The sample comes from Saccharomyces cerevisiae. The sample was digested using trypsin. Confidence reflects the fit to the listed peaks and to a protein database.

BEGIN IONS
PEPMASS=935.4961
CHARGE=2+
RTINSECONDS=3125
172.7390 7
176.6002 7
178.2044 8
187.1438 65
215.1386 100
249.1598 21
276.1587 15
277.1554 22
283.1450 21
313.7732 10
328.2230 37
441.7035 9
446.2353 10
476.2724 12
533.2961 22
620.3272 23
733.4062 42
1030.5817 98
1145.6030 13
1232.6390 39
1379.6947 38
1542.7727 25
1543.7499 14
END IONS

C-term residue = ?
Lysine, written K.

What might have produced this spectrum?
{"TLLYFSDPSILSGSIEK": "99%"}

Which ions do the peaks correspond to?
a2: 187.14
b2: 215.14
int. LY-CO: 249.16
y2: 276.16
int. LY: 277.16
b3: 328.22
y4: 476.27
y5: 533.30
y6: 620.33
y7: 733.41
y10: 1030.58
y11: 1145.60
y12: 1232.64
y13: 1379.69
y14: 1542.77